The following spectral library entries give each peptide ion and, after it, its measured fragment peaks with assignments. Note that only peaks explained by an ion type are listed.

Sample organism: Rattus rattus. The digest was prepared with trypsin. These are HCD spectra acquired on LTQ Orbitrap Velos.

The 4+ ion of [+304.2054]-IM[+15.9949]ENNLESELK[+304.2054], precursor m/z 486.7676
102.055|29%(imm. E)  189.087|6%(int(ES-CO))  199.071|15%(int(ES-H2O))  215.135|4%(int(LE-CO))  217.082|11%(int(ES))
226.162|3%(y(1)²⁺)  229.093|5%(int(NN))  243.133|4%(int(LE))  277.085|5%(int(M[+15.9949]E))  282.703|7%(y(2)²⁺)
305.209|19%(intact tag)  390.299|7%(a(1))  418.294|71%(b(1))  451.315|100%(y(1))  501.329|5%(b(2)-CH4SO)
505.171|5%(int(M[+15.9949]ENN))  564.398|30%(y(2))  565.331|23%(b(2))  630.371|4%(b(3)-CH4SO)  675.429|3%(y(3)-H2O)
694.371|9%(b(3))  744.417|4%(b(4)-CH4SO)  780.475|8%(y(4))  808.413|9%(b(4))  858.461|10%(b(5)-CH4SO)
905.435|7%(b(5)-NH3)  922.458|35%(b(5))  1035.544|4%(b(6))
Probability correct: 99%

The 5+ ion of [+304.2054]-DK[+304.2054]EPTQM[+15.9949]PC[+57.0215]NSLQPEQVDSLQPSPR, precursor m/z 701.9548
101.071|30%(imm. Q)  102.055|7%(imm. E)  175.119|24%(y(1))  199.108|15%(int(PT))  227.103|26%(int(EP))
228.631|14%(y(4)²⁺)  230.096|7%(int(PC[+57.0215]-CO))  242.151|6%(int(LQ))  255.146|23%(y(2)-NH3)  258.092|12%(int(PC[+57.0215]))
272.172|17%(y(2))  355.161|46%(int(QPE))  359.203|10%(y(3))  372.132|9%(int(PC[+57.0215]N))  420.237|20%(b(1))
456.256|100%(y(4))  459.168|10%(int(PC[+57.0215]NS))  491.292|64%(b(3)²⁺)  567.288|7%(y(5)-NH3)  569.259|8%(int(PEQVD))
584.315|20%(y(5))  590.337|10%(b(5)²⁺)  645.362|8%(b(6)-H2O²⁺)  654.371|46%(b(6)²⁺)  700.298|8%(int(PC[+57.0215]NSLQ))
727.890|53%(b(7)²⁺)  784.436|21%(y(7))  856.432|9%(b(9)²⁺)  881.457|7%(y(8)-H2O)  899.459|38%(y(8))
947.964|7%(b(11)-H2O²⁺)  948.463|12%(b(11)-NH3²⁺)  998.525|18%(y(9))  1077.541|7%(b(13)²⁺)  1078.054|11%(b(13)²⁺ M+1)
Probability correct: 99%

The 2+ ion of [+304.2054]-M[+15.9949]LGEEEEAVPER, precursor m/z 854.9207
102.055|23%(imm. E)  112.087|9%(imm. R-NH3)  157.108|6%(y(1)-H2O)  158.092|18%(y(1)-NH3)  175.119|100%(y(1))
287.135|14%(y(2)-NH3)  298.103|8%(int(GEE-H2O))  300.157|6%(int(LGE))  312.119|9%(int(EEA-H2O))  316.114|15%(int(GEE))
330.129|8%(int(EEA))  370.125|20%(int(EEE-H2O))  384.188|59%(y(3)-NH3)  388.135|14%(int(EEE))  401.215|49%(y(3))
452.246|14%(b(1))  500.284|10%(y(4))  558.353|6%(b(3)-CH4SO)  571.321|20%(y(5))  687.394|7%(b(4)-CH4SO)
700.363|9%(y(6))  829.403|6%(y(7))
Probability correct: 99%

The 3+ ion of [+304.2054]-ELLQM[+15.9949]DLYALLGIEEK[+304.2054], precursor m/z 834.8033
136.076|100%(imm. Y)  143.118|13%(int(LG-CO))  171.113|7%(int(LG))  199.180|7%(int(LL-CO))  207.113|7%(int(YA-CO))
227.175|5%(int(LL))  235.108|10%(int(YA))  242.150|8%(int(LQ))  263.070|35%(int(M[+15.9949]D))  284.197|6%(int(LLG))
305.209|10%(intact tag)  376.153|6%(int(M[+15.9949]DL))  391.128|31%(int(QM[+15.9949]D))  434.252|81%(b(1))  451.315|40%(y(1))
504.212|18%(int(LQM[+15.9949]D))  519.342|11%(a(2))  547.336|88%(b(2))  562.349|7%(y(2)-H2O)  580.357|21%(y(2))
632.425|10%(a(3))  660.421|87%(b(3))  691.390|8%(y(3)-H2O)  709.400|21%(y(3))  788.479|73%(b(4))
822.486|7%(y(4))  871.513|5%(b(5)-CH4SO)  879.505|26%(y(5))  935.514|7%(b(5))  986.544|30%(b(6)-CH4SO)
992.587|5%(y(6))  1050.541|86%(b(6))  1099.633|9%(b(7)-CH4SO)  1163.625|29%(b(7))
Probability correct: 99%